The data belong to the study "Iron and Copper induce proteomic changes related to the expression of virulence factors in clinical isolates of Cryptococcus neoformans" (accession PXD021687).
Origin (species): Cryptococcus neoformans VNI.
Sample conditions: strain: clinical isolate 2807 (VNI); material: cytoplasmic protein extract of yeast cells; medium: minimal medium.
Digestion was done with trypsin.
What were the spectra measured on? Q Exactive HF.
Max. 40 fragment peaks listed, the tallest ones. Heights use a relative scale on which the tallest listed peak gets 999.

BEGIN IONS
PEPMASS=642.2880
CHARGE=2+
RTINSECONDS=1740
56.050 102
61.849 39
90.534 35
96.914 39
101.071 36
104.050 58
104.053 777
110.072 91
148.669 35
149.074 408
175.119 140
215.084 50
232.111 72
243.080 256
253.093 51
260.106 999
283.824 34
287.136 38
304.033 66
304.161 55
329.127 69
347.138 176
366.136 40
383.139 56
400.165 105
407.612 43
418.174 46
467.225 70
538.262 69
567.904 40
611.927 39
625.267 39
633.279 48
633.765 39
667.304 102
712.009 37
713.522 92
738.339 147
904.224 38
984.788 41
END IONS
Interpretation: MQSAQAEAYER, near certain, 99%
Modifications: none; Chemical formula: C52H82N16O20S; Theoretical neutral mass: 1282.5612 Da; Mass error: +0.2 ppm; Share of listed intensity explained: 68%; Bond coverage: 9 of 10; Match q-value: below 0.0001; Residues whose order the peaks leave open: M1-Q2
What each peak is: 175.119 -> y1 | 304.161 -> y2 | 467.225 -> y3 | 538.262 -> y4 | 667.304 -> y5 | 738.339 -> y6 | 260.106 -> b2 | 347.138 -> b3 | 418.174 -> b4 | 287.136 -> y2-NH3 | 243.080 -> b2-NH3 | 329.127 -> b3-H2O | 400.165 -> b4-H2O | 232.111 -> a2 | 633.279 -> precursor-H2O++ | 101.071 -> imm. Q | 104.053 -> imm. M